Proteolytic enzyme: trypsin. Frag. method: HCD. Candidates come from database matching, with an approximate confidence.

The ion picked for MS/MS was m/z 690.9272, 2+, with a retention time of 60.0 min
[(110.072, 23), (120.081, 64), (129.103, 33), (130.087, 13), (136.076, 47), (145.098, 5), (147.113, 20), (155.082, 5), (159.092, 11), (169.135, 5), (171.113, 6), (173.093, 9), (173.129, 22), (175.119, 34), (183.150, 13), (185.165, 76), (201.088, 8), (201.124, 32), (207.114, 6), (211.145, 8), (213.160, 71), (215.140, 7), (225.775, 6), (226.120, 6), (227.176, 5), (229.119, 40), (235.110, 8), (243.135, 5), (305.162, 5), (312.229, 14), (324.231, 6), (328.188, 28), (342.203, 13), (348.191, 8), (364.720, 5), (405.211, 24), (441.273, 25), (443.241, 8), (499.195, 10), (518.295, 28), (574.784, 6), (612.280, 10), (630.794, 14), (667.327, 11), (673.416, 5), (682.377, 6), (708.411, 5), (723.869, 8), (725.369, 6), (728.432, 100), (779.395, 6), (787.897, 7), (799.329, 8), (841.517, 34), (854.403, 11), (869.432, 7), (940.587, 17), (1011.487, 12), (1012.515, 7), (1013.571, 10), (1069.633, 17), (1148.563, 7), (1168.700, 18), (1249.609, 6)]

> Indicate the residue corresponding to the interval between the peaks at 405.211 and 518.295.
The peaks are 113.084 apart, matching leucine or isoleucine (L/I) with residue mass 113.084.

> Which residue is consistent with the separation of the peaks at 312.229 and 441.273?
The spacing of 129.044 matches glutamate (E), whose residue mass is 129.043.

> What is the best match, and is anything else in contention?
VIVEVLPILGGSGK
Reliability: 99%
Next best: none in contention

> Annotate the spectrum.
129.103 [y1-18]; 130.087 [y1-17]; 147.113 [y1]; 171.113 [int. LG]; 183.150 [int. LP-28]; 185.165 [a2]; 201.124 [int. VE-28]; 211.145 [int. LP]; 213.160 [b2]; 227.176 [int. IL]; 229.119 [int. VE]; 312.229 [b3]; 324.231 [int. LPI]; 328.188 [int. VEV]; 342.203 [int. IVE]; 348.191 [y4]; 364.720 [y8(2+)]; 405.211 [y5]; 441.273 [b4]; 518.295 [y6]; 728.432 [y8]; 841.517 [y9]; 940.587 [y10]; 1069.633 [y11]; 1168.700 [y12]

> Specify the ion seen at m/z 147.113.
The peak at m/z 147.113 comes from y1, that is, the last residue (K), charge 1+.